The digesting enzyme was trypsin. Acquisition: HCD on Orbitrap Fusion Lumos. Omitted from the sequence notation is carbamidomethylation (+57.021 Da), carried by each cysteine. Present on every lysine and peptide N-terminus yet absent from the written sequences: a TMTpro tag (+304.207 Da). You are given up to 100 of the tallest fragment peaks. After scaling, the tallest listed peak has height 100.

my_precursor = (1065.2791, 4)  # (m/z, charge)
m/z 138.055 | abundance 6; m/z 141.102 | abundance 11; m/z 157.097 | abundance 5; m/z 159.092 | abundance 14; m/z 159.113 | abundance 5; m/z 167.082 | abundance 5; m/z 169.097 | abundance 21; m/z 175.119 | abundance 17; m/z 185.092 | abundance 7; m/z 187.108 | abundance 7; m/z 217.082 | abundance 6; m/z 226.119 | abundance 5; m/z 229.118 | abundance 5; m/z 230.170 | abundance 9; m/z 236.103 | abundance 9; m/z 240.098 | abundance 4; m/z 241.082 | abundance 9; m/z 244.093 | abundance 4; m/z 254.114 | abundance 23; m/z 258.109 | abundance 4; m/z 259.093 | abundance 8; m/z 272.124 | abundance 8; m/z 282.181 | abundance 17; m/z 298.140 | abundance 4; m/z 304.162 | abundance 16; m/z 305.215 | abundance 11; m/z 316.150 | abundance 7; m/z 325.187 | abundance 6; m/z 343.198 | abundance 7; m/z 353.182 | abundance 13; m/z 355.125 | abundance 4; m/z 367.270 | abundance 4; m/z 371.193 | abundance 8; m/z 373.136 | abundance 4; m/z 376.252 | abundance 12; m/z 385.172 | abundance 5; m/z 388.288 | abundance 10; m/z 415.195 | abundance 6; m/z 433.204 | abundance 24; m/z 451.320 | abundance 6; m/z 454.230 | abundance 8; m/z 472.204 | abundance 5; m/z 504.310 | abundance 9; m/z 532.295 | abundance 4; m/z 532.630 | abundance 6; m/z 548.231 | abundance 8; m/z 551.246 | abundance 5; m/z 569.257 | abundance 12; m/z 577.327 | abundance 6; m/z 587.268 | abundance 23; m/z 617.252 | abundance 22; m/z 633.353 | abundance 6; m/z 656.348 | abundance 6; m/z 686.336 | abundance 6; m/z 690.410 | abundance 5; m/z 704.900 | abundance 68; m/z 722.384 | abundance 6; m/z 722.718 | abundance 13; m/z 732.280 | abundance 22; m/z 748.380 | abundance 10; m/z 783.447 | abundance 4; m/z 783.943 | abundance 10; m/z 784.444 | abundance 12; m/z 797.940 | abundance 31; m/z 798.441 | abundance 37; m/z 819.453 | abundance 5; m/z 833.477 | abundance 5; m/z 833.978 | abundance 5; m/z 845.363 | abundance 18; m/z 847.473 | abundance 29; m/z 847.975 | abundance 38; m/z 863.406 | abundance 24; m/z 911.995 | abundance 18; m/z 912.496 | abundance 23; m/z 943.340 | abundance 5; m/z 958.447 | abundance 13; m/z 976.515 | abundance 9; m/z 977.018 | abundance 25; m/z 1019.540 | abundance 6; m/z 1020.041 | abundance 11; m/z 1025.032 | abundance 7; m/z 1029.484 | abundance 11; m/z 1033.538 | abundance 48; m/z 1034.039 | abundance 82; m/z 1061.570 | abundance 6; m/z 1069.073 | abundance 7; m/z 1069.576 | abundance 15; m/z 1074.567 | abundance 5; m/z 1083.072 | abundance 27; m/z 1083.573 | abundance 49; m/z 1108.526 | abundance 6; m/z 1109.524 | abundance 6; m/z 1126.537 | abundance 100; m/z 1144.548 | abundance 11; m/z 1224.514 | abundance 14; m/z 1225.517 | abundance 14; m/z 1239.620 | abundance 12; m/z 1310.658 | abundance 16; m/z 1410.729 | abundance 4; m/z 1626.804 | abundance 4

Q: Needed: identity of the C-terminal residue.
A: That is arginine (R).

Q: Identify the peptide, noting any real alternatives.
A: AQEDDLKWVEENVPSSVTDVALPALLDS(ph)DEER
Chance of being right: 99%
Other candidates: -

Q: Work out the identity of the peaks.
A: 141.102 (internal PA-CO), 157.097 (internal PS-CO), 159.092 (imm W), 159.113 (internal SV-CO), 167.082 (internal PS-H2O), 169.097 (internal PA), 175.119 (y1), 185.092 (internal PS), 187.108 (internal SV), 217.082 (internal TD), 229.118 (internal DL), 240.098 (internal QE-H2O), 241.082 (internal EE-H2O), 244.093 (internal EN), 254.114 (internal PSS-H2O), 258.109 (internal QE), 259.093 (internal EE), 272.124 (internal PSS), 282.181 (internal ALP), 298.140 (internal VTD-H2O), 304.162 (y2), 305.215 (tag ion), 316.150 (internal VTD), 355.125 (internal QED-H2O), 371.193 (internal VPSS), 373.136 (internal QED), 376.252 (b1), 415.195 (y3-H2O), 433.204 (y3), 472.204 (internal VEEN), 504.310 (b2), 548.231 (y4), 587.268 (internal PSSVTD), 617.252 (y5-H3PO4), 633.353 (b3), 704.900 (b7 2+), 732.280 (y6-H3PO4), 748.380 (b4), 797.940 (b8 2+), 798.441 (b8 2+ isotope), 845.363 (y7-H3PO4), 847.473 (b9 2+), 847.975 (b9 2+ isotope), 863.406 (b5), 911.995 (b10 2+), 912.496 (b10 2+ isotope), 943.340 (y7), 958.447 (y8-H3PO4), 976.515 (b11 2+), 1025.032 (b12-NH3 2+), 1029.484 (y9-H3PO4), 1033.538 (b12 2+), 1034.039 (b12 2+ isotope), 1074.567 (b13-NH3 2+), 1083.072 (b13 2+), 1083.573 (b13 2+ isotope), 1126.537 (y10-H3PO4), 1224.514 (y10), 1225.517 (y10 isotope), 1239.620 (y11-H3PO4), 1310.658 (y12-H3PO4)

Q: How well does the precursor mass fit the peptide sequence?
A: The error is +0.2 ppm, given a calculated m/z of 1065.2789.